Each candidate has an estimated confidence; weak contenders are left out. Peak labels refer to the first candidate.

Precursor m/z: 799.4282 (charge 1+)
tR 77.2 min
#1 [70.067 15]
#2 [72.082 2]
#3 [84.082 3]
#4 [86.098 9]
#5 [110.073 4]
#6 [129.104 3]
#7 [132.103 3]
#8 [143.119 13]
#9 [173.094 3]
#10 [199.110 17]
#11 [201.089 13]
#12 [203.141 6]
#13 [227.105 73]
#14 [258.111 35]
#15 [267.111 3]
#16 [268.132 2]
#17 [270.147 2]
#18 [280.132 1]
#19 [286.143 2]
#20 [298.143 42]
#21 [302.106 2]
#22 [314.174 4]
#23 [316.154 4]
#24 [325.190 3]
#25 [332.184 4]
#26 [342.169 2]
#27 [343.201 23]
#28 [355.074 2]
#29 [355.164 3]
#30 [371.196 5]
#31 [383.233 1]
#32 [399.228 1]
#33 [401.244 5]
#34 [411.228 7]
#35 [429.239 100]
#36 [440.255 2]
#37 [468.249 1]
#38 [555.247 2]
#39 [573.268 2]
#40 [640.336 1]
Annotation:
- y1+, 132.103
- y2+, 203.141
- y3+, 332.184
- y4+, 429.239
- b2+, 201.089
- b3+, 258.111
- b4+, 371.196
- b5+, 468.249
- y3-H2O+, 314.174
- y4-H2O+, 411.228
- a2+, 173.094
- a4+, 343.201
- a5+, 440.255
- internal PE-CO, 199.110
- internal PE, 227.105
- internal PEA-H2O, 280.132
- internal PEA, 298.143
- immonium P, 70.067
- immonium L/I, 86.098
Shortlist:
* AEGIPEAL - 0.99
Molecular formula: C35H58N8O13; Calculated monoisotopic mass: 798.4123 Da; Matched intensity: 85%; Bonds covered: 6 of 7; Protein: ATP-citrate synthase (ACLY, P53396); Residues: 598-605; Taxon: Homo sapiens; Stretches of unproven order: A1-E2

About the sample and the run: The specimen is from Homo sapiens. Recorded for this sample: strain: HAP1; material: cultured cells; extract: HLA class I immunopeptides (W6/32 immunoprecipitation). The workflow contained no protease digestion step. Acquired on Q Exactive HF with HCD.